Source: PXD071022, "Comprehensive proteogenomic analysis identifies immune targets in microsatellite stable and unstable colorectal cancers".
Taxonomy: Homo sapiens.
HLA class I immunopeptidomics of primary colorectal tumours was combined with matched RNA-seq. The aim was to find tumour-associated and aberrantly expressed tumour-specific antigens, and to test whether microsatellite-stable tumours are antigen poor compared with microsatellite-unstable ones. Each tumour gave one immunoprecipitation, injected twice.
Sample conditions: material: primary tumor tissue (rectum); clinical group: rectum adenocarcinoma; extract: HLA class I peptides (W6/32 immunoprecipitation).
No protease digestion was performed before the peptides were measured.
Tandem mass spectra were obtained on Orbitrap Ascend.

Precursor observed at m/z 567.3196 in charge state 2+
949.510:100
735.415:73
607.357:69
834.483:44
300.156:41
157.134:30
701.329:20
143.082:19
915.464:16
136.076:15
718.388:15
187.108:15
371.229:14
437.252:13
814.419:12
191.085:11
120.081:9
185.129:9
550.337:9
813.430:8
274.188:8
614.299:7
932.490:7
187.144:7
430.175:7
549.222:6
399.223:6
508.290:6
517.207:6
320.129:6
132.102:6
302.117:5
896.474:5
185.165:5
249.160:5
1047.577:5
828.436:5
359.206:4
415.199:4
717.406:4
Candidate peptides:
  ALDVQGIYRV - 0.99
Elemental formula: C51H84N14O15
Calculated mass: 1132.6241 Da
Share of listed intensity explained: 69%
Backbone bonds with an ion: 7 of 9
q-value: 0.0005
Protein match: GEM-interacting protein (GMIP, Q9P107)
Location: 579-588
Fragment assignments:
949.510:100 [y(8)]
735.415:73 [y(6)]
607.357:69 [y(5)]
834.483:44 [y(7)]
300.156:41 [b(3)]
157.134:30 [a(2)]
701.329:20 [?]
143.082:19 [?]
915.464:16 [?]
136.076:15 [immonium Y]
718.388:15 [y(6)-NH3]
187.108:15 [?]
371.229:14 [a(4)]
437.252:13 [y(3)]
814.419:12 [?]
191.085:11 [?]
120.081:9 [?]
185.129:9 [b(2)]
550.337:9 [y(4)]
813.430:8 [?]
274.188:8 [y(2)]
614.299:7 [?]
932.490:7 [y(8)-NH3]
187.144:7 [?]
430.175:7 [?]
549.222:6 [?]
399.223:6 [b(4)]
508.290:6 [?]
517.207:6 [?]
320.129:6 [?]
132.102:6 [?]
302.117:5 [?]
896.474:5 [?]
185.165:5 [?]
249.160:5 [?]
1047.577:5 [?]
828.436:5 [?]
359.206:4 [?]
415.199:4 [?]
717.406:4 [?]